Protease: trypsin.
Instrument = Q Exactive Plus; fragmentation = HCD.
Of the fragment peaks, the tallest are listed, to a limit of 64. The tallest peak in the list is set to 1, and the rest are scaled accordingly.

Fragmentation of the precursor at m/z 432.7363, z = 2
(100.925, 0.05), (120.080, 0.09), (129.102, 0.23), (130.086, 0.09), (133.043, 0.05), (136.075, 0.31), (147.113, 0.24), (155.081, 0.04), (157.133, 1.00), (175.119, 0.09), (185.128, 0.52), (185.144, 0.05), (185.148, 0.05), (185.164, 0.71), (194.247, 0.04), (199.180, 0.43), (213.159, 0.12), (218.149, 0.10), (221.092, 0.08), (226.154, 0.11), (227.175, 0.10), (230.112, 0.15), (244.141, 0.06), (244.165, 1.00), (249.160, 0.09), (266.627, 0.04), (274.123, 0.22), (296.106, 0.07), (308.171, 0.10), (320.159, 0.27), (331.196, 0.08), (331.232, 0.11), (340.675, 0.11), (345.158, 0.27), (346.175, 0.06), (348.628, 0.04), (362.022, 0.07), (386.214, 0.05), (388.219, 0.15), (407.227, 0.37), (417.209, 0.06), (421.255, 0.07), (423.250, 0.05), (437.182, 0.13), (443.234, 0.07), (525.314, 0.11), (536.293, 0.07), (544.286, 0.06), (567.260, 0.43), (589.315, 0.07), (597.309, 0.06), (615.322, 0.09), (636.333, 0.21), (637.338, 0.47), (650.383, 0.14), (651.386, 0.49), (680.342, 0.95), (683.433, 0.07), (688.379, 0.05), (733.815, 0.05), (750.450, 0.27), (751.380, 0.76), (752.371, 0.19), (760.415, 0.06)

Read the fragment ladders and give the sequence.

From precursor m/z 432.7363 and charge 2+, the neutral mass comes to 863.458 Da.

y ladder, starting at 19.018 for water plus a proton, read from the C-terminus:
y1 147.113: +128.095 = K
y2 244.165: +97.052 = P
y3 407.227: +163.062 = Y
y4 567.260: +160.033 = C(+57.02)
y5 680.342: +113.082 = L/I
y6 751.380: +71.038 = A
Difference between MH+ and the last y ion: 113.09 = L/I

We match the spectrum to LAIC(cam)YPK, calculated mass 863.458 Da. These steps cannot tell L from I.

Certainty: confident, 99%
Annotation: 129.10 (y1-18) | 130.09 (y1-17) | 133.04 (imm C(cam)) | 136.08 (imm Y) | 147.11 (y1) | 157.13 (a2) | 185.13 (b2) | 226.15 (y2-18) | 244.17 (y2) | 274.12 (int(IC(cam))) | 340.68 (y5^2) | 345.16 (int(AIC(cam))) | 407.23 (y3) | 437.18 (int(IC(cam)Y)) | 567.26 (y4) | 680.34 (y5) | 751.38 (y6)
Probable co-eluting peptide: VNSGIVIATGPGGR, charge 3, m/z 433.25; its peaks: 175.12 (y1) | 386.21 (y4) | 443.23 (y5) | 544.29 (y6) | 615.32 (y7)